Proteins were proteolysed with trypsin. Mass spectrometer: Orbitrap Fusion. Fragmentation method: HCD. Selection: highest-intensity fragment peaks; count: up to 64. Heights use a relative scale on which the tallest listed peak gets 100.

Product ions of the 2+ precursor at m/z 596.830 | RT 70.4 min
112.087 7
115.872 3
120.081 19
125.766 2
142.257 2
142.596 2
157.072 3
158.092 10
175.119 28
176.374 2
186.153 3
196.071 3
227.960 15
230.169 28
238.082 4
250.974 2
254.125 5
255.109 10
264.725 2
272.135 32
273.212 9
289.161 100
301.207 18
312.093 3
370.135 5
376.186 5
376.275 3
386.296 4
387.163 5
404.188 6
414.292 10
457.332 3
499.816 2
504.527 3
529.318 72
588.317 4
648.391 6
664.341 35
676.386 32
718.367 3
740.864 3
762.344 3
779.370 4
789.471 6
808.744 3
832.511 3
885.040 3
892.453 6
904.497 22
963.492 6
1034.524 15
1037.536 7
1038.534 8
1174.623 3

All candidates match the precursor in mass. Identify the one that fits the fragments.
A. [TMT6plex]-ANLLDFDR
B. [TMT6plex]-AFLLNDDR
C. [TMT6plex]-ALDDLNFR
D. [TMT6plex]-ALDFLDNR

(D)
Per candidate, the matched b and y ions number 3 for A, 3 for B, 7 for C and 12 for D.

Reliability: 99%
Peaks accounted for:
112.09  immonium R-NH3
120.08  immonium F
158.09  y1-NH3
175.12  y1
230.17  intact tag
272.14  y2-NH3
273.21  a1
289.16  y2
301.21  b1
376.19  LDF internal
386.30  a2
387.16  y3-NH3
404.19  y3
414.29  b2
529.32  b3
588.32  precursor-NH3++
648.39  a4
664.34  y5
676.39  b4
762.34  y6-NH3
779.37  y6
789.47  b5
892.45  y7
904.50  b6